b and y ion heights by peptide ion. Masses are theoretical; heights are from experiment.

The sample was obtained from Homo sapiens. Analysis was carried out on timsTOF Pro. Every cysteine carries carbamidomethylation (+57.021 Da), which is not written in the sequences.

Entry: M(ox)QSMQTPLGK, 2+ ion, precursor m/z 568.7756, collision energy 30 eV
989.508 55 y9
861.450 80 y8
774.418 73 y7
723.280 71 b6
643.377 71 y6
515.319 40 y5
494.174 71 b4
414.271 84 y4
204.134 100 y2

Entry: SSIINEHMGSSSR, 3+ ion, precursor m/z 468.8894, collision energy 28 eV
1117.505 42 y10
1004.421 50 y9
890.378 33 y8
761.336 91 y7
659.314 56 y12(2+)
624.277 33 y6
615.798 52 y11(2+)
559.256 37 y10(2+)
502.714 51 y9(2+)
493.237 63 y5
445.693 65 y8(2+)
436.215 59 y4
381.172 100 y7(2+)

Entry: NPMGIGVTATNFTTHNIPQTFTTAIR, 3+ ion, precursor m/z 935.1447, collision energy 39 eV
1296.666 49 y24(2+)
1261.690 41 y11
1231.145 70 y23(2+)
1172.573 45 b22(2+)
1146.093 65 y21(2+)
1068.048 67 y19(2+)
1034.563 46 y9
1017.524 49 y18(2+)
982.005 72 y17(2+)
942.471 7 b10
937.510 16 y8
885.436 75 b17(2+)
828.894 62 b16(2+)
809.452 44 y7
770.387 58 b8
708.404 22 y6
699.878 44 y12(2+)
669.339 64 b7
570.270 43 b6
561.336 68 y5
513.249 71 b5
400.165 100 b4
343.143 95 b3

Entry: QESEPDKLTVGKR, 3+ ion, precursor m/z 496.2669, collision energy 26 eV
1013.610 42 y9
801.531 40 y7
679.867 53 y12(2+)
673.436 57 y6
615.346 37 y11(2+)
571.830 41 y10(2+)
560.352 58 y5
507.309 55 y9(2+)
459.304 39 y4
360.235 42 y3
280.679 100 y5(2+)

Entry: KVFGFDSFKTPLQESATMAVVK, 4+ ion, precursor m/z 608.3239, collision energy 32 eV
942.481 45 b17(2+)
935.487 24 y9
806.444 50 y8
719.412 79 y7
694.356 49 b6
648.375 100 y6
547.327 22 y5
528.779 47 b9(2+)
432.261 7 b4
416.287 51 y4
375.239 31 b3
345.250 64 y3

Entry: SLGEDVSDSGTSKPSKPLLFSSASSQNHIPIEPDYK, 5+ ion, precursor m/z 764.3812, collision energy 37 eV
1278.161 92 y23(2+)
1146.074 8 b23(2+)
1122.071 64 y20(2+)
1073.544 42 y19(2+)
861.435 61 y7
799.894 37 y14(2+)
724.331 46 b15(2+)
680.815 20 b14(2+)
556.293 87 y9(2+)
522.256 62 y4
502.214 40 b5
387.187 63 b4
310.176 100 y2

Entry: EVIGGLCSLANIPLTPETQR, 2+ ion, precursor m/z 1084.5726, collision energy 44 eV
1168.632 69 y10
1114.556 98 b11
1000.513 67 b10
941.505 69 y8
929.476 47 b9
630.321 100 y5

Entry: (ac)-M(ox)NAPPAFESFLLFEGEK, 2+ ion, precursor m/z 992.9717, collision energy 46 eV
1610.810 25 y14
1069.556 26 y9
982.524 11 y8
835.456 34 y7
787.344 39 b7
640.276 31 b6
609.288 45 y5
462.219 27 y4
375.133 57 b3
333.177 70 y3
304.096 100 b2

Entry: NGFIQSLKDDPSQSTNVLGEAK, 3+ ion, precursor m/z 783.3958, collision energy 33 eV
1302.632 27 b12
1230.632 13 y12
1133.580 29 y11
1118.548 31 b10
1117.569 31 y21(2+)
1101.537 37 b21(2+)
1046.548 22 y10
1015.524 41 y19(2+)
1003.521 25 b9
958.982 68 y18(2+)
918.489 28 y9
916.445 27 b17(2+)
894.952 51 y17(2+)
851.436 47 y16(2+)
831.457 37 y8
809.889 43 b15(2+)
794.894 40 y15(2+)
760.399 39 b7
759.365 41 b14(2+)
730.847 51 y14(2+)
730.409 69 y7
715.849 56 b13(2+)
647.315 41 b6
616.366 48 y6
615.820 58 y12(2+)
608.304 57 b11(2+)
560.283 59 b5
559.777 34 b10(2+)
523.777 44 y10(2+)
517.298 53 y5
459.748 54 y9(2+)
432.224 54 b4
404.214 30 y4
319.140 100 b3
218.150 32 y2

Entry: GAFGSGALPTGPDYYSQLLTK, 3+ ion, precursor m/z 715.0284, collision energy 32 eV
1291.595 35 b14
1284.647 20 y11
1227.626 30 y10
1130.573 28 y9
1128.532 36 b13
1043.528 11 y20(2+)
1015.546 7 y8
916.452 38 b11
859.431 37 b10
852.483 34 y7
798.419 100 y14(2+)
758.383 33 b9
741.877 79 y13(2+)
693.351 41 y12(2+)
689.419 59 y6
661.330 51 b8
642.827 55 y11(2+)
614.316 57 y10(2+)
602.387 59 y5
548.246 31 b7
477.209 35 b6
474.329 63 y4
426.745 6 y7(2+)
420.188 59 b5
361.245 57 y3
333.156 32 b4
248.160 75 y2

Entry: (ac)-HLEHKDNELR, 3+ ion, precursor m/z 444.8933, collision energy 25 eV
774.410 43 y6
687.357 100 b5
646.315 78 y5
531.289 38 y4
520.760 83 y8(2+)
417.246 67 y3
387.709 57 y6(2+)
288.203 47 y2

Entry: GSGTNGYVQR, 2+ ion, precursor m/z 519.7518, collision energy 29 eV
894.443 58 y8
736.374 82 y6
637.258 50 b7
622.331 100 y5
565.309 69 y4
402.246 54 y3
303.178 69 y2

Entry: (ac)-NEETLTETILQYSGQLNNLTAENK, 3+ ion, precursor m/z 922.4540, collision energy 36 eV
1288.649 62 y12
903.473 74 y16(2+)
461.235 90 y4
390.198 96 y3
261.156 100 y2

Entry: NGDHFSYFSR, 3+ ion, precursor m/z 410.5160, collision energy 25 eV
806.383 15 y6
659.315 30 y5
658.258 7 b6
572.283 30 y4
571.226 13 b5
558.249 16 y9(2+)
472.225 25 y7(2+)
424.158 26 b4
411.164 17 b7(2+)
409.219 100 y3
262.151 15 y2